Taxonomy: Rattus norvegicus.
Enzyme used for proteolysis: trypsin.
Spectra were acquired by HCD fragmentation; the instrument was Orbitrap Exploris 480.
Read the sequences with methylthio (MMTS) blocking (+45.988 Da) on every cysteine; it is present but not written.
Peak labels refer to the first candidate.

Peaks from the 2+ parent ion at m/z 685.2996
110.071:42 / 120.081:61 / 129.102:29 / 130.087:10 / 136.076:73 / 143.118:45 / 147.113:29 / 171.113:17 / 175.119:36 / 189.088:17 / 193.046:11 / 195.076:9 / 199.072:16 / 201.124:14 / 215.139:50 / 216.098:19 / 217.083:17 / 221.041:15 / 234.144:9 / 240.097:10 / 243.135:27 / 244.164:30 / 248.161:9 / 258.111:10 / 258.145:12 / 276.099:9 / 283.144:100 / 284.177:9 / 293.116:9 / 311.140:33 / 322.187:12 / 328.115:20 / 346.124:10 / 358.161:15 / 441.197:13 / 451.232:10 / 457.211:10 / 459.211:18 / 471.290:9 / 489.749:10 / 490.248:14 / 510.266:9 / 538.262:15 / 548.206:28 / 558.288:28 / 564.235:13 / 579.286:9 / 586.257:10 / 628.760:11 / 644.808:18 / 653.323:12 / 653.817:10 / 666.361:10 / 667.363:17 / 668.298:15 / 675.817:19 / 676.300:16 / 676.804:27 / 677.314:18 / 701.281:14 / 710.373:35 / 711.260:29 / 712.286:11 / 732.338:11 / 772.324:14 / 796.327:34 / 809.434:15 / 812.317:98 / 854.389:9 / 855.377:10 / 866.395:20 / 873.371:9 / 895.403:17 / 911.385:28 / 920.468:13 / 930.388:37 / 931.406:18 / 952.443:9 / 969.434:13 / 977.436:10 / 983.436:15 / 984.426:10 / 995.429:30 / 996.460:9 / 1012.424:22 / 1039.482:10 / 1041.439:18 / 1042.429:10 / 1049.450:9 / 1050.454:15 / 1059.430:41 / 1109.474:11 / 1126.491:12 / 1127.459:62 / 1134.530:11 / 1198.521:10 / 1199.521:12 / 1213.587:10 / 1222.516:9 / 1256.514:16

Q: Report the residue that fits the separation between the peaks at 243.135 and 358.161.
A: Observed 115.026, residue mass 115.027, matched to aspartate (D).

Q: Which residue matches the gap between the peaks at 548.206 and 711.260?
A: gap=163.054; residue=tyrosine (Y); residue mass=163.063

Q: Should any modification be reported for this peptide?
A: None to report.

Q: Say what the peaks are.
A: 812.317 is y6, 136.076 is imm(Y), 1127.459 is y9, 215.139 is a2, 110.071 is imm(H), 175.119 is y1, 711.260 is y5, 911.385 is y7, 548.206 is y4, 558.288 is b5, 243.135 is b2, 1012.424 is y8, 328.115 is int(EDT-H2O), 459.211 is b4, 1256.514 is y10, 676.300 is parent-H2O^2+, 358.161 is b3, 564.235 is y9^2+, 441.197 is b4-H2O, 628.760 is y10^2+, 346.124 is int(EDT)

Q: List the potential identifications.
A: LEDTVTYHCSR 0.99

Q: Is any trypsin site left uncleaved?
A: It has none.

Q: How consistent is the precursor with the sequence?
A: The computed m/z is 685.2974; the error is therefore +3.2 ppm.

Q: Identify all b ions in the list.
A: b2, b3, b4 and b5.

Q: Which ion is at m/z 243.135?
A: At m/z 243.135 the ion is b2, which denotes the first 2 residues (LE), charge 1+.